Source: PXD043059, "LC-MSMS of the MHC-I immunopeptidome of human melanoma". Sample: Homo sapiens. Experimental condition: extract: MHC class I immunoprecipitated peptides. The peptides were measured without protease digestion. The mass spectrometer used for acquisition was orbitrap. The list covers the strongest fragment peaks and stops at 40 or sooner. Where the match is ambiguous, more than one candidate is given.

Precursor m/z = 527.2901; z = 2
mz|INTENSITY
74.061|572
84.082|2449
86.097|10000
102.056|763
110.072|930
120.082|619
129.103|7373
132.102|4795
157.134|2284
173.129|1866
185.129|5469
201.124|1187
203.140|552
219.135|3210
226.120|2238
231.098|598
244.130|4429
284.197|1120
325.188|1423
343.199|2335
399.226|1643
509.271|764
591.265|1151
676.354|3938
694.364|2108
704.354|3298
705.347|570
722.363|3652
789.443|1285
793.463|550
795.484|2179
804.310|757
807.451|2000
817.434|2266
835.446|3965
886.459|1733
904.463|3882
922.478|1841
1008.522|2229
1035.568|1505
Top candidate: EEHRGLLSI
Match confidence: 99%
Mods: none
Chemical formula: C45H76N14O15
Cleavages seen: 4 of 8
From protein: Alpha-centractin (ACTR1A, P61163)
Species: Homo sapiens
Order not fixed by the main ion series: H3-L6
Fragment annotation:
| m/z | ion |
|---|---|
| 86.097 | imm(L/I) |
| 102.056 | a1 |
| 110.072 | imm(H) |
| 132.102 | y1 |
| 201.124 | y2-H2O |
| 219.135 | y2 |
| 231.098 | a2 |
| 284.197 | int(GLL) |
| 591.265 | b5-H2O |
| 694.364 | a6 |
| 704.354 | b6-H2O |
| 722.363 | b6 |
| 795.484 | y7 |
| 807.451 | a7 |
| 817.434 | b7-H2O |
| 835.446 | b7 |
| 904.463 | b8-H2O |
| 922.478 | b8 |